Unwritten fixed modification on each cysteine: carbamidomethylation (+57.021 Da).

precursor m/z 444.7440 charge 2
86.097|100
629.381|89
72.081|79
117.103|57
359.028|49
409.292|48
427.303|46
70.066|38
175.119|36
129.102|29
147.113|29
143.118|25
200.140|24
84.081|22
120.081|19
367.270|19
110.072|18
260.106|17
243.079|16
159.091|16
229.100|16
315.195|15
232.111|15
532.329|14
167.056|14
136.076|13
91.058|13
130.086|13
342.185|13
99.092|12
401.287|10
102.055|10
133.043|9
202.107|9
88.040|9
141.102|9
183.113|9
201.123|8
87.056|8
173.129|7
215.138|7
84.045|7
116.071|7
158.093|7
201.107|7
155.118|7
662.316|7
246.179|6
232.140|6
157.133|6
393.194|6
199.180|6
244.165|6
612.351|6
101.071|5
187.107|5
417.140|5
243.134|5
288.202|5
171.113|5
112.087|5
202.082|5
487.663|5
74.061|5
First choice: VCPMLLR, probability 0.98
PTMs: only the fixed ones; Explained intensity: 40%; Bond coverage: 5 of 6; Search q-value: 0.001; From protein: Probable histone deacetylase complex subunit SAP18 (C16C10.4, Q09250); Residues: 23-29; Species: Caenorhabditis elegans; Order not shown by the fragments: V1-C2
Peak labels: 175.119 y1 +R; 288.202 y2 +L; 401.287 y3 +L; 532.329 y4 +M; 629.381 y5 +P; 315.195 y5++; 260.106 b2 +VC; 158.093 y1-NH3; 612.351 y5-NH3; 232.111 a2; 342.185 internal-PML; 70.066 imm(P); 72.081 imm(V); 86.097 imm(L/I); 112.087 imm(R-NH3); 133.043 imm(C(cam))

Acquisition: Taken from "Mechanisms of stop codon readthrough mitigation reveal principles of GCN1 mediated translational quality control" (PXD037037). Species in the dataset: Caenorhabditis elegans and Homo sapiens. The digesting enzyme was trypsin. Acquired on Q Exactive HF with HCD.